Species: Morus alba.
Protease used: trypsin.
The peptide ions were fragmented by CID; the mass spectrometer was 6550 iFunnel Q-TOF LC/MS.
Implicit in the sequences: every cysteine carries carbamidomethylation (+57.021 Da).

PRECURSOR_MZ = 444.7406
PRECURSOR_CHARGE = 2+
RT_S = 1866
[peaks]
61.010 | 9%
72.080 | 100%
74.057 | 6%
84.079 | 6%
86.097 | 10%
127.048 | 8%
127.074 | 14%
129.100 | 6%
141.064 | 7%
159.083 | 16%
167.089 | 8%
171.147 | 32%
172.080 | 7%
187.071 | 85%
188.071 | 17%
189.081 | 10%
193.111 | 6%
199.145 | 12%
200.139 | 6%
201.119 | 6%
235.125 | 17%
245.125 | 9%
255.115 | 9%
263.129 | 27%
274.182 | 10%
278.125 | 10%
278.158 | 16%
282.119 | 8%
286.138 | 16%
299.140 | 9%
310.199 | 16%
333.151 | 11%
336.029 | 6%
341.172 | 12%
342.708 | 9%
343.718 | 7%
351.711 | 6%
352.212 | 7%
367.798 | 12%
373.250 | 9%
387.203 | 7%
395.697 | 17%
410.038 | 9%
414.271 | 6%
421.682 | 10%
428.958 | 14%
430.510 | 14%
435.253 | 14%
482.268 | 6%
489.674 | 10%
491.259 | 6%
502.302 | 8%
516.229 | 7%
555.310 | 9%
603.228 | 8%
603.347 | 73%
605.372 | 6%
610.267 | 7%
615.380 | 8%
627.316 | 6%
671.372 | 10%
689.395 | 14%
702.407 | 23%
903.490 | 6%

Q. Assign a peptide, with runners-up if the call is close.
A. DAVTEVVR
Conf.: high

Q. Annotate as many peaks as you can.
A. imm V 72.080 | b2 187.071 | y2 274.182 | b3 286.138 | y6-H2O^2 342.708 | y6^2 351.711 | y3 373.250 | y4 502.302 | b5 516.229 | y5 603.347 | y6 702.407

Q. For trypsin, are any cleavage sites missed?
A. No site was missed.

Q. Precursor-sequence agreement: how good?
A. The m/z should be 444.7429 in theory, so the error is -5.2 ppm.

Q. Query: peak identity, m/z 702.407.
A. It is y6 at m/z 702.407: the last 6 residues (VTEVVR), charge 1+.

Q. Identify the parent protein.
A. NADP-dependent glyceraldehyde-3-phosphate dehydrogenase (L484_014472, W9R5Q7, Morus notabilis), residues 109 to 116.